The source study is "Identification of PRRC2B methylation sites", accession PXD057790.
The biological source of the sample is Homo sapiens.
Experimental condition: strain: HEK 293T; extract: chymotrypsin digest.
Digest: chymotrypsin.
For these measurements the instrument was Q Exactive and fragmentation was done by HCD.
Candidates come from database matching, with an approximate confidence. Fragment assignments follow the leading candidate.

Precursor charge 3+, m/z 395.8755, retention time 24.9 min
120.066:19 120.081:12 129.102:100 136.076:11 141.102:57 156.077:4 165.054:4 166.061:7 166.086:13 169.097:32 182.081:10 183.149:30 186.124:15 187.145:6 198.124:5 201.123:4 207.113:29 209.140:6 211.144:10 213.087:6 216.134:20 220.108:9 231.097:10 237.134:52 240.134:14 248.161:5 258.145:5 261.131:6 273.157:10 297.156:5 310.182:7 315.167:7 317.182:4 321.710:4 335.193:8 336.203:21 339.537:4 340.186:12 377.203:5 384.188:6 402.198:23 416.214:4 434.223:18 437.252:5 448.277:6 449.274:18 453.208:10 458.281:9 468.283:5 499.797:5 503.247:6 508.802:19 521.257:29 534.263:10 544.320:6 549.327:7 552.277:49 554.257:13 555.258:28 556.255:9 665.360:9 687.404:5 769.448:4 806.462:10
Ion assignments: 120.066: y1 +T; 377.203: y3 +KE; 434.223: y4 +G; 521.257: y5 +S; 261.131: y5(2+); 237.134: b2 +VH; 336.203: b3 +V; 437.252: b4 +T; 552.277: b5 +D; 665.360: b6 +L; 231.097: y2-18; 416.214: y4-18; 503.247: y5-18; 534.263: b5-18; 209.140: a2; 240.134: int(LSG-18); 258.145: int(LSG); 273.157: int(SGK); 297.156: int(GKE-18); 315.167: int(GKE); 402.198: int(SGKE); 453.208: int(HVTD)
Putative peptide: VHVTDLSGKET, very high, 99%
PTMs: none
Chemical formula: C50H84N14O19
Monoisotopic mass: 1184.6037 Da
Share of listed intensity explained: 36%
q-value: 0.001
Taxon: Homo sapiens
Measured neutral mass: 1184.605 Da